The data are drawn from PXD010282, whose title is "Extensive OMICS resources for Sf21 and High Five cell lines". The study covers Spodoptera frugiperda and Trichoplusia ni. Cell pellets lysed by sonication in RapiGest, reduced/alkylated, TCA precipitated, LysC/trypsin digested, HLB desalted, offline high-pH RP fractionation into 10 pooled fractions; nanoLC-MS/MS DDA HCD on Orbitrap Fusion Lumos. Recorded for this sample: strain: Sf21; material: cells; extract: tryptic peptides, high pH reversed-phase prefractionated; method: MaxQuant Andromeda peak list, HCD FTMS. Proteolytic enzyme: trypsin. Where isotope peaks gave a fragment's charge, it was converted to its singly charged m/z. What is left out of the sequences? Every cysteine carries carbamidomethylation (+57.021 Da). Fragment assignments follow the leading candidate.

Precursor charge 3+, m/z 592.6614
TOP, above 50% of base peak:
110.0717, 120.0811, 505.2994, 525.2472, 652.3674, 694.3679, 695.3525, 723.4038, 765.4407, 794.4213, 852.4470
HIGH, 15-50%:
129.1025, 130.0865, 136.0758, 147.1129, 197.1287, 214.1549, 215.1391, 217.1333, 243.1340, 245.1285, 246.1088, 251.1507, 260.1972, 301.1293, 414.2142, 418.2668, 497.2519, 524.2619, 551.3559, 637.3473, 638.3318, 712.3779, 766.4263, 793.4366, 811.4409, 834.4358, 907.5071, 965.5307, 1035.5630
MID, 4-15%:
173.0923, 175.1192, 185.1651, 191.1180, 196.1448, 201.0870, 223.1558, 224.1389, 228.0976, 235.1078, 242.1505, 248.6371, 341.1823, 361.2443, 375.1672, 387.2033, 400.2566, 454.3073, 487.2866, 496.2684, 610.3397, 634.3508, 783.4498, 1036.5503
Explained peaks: 147.1129 is y1+ +K; 260.1972 is y2+ +L; 361.2443 is y3+ +T; 418.2668 is y4+ +G; 505.2994 is y5+ +S; 652.3674 is y6+ +F; 723.4038 is y7+ +A; 852.4470 is y8+ +E; 965.5307 is y9+ +I; 242.1505 is b2+ +QL; 712.3779 is b6+; 811.4409 is b7+ +V; 129.1025 is y1-H2O+; 130.0865 is y1-NH3+; 400.2566 is y4-H2O+; 487.2866 is y5-H2O+; 634.3508 is y6-H2O+; 834.4358 is y8-H2O+; 224.1389 is b2-H2O+; 387.2033 is b3-H2O+; 524.2619 is b4-H2O+; 525.2472 is b4-NH3+; 637.3473 is b5-H2O+; 638.3318 is b5-NH3+; 694.3679 is b6-H2O+; 695.3525 is b6-NH3+; 793.4366 is b7-H2O+; 794.4213 is b7-NH3+; 907.5071 is b8-NH3+; 1035.5630 is b9-H2O+; 1036.5503 is b9-NH3+; 214.1549 is a2+; 783.4498 is a7+; 173.0923 is int. EA-CO; 197.1287 is int. TL-H2O; 201.0870 is int. EA; 215.1391 is int. TL; 223.1558 is int. HL-CO; 228.0976 is int. SGT-H2O; 235.1078 is int. FS; 243.1340 is int. IE; 246.1088 is int. SGT; 251.1507 is int. HL; 301.1293 is int. YH; 414.2142 is int. LYH; 110.0717 is Imm-H; 120.0811 is Imm-F; 136.0758 is Imm-Y
Sequence: QLYHLGVIEAFSGTLK, probability 99%
Mods: none
Molecular formula: C83H130N20O23
Matched intensity: 85%
Backbone bonds with an ion: 11 of 15
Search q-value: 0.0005
Precursor neutral mass: 1774.962 Da
Residues whose order the peaks leave open: Q1-L2, Y3-G6